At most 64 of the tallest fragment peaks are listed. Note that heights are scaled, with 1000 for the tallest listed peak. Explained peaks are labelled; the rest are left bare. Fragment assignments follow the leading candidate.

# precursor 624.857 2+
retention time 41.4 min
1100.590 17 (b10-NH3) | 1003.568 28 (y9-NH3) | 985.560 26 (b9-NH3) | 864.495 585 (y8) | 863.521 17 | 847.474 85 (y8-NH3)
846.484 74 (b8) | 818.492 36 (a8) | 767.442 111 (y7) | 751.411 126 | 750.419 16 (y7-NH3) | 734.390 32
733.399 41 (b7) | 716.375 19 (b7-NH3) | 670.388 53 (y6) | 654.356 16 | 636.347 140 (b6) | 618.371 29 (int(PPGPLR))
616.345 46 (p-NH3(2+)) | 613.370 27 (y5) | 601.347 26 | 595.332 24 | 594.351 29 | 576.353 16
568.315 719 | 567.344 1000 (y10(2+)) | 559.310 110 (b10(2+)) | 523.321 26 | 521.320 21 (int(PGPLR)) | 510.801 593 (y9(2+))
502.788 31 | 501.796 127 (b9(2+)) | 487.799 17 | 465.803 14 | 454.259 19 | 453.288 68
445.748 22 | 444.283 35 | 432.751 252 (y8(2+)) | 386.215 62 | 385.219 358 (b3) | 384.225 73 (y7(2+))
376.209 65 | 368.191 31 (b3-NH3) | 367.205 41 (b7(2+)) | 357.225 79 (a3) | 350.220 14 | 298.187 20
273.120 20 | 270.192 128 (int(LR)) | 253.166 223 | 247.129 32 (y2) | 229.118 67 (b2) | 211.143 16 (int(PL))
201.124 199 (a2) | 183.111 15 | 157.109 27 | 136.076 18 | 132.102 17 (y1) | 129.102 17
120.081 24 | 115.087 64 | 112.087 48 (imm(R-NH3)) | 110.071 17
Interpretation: DLRPPGPLRDL
Match probability: 0.99
Modified residues: none; Chemical formula: C55H93N17O16; Calculated mass: 1247.6986 Da; Bonds covered: 10 of 10; Order not fixed by the main ion series: none

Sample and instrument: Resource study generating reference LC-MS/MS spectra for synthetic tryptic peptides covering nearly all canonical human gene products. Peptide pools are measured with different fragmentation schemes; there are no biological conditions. For these spectra the fragmentation method was HCD. Source: synthetic peptides.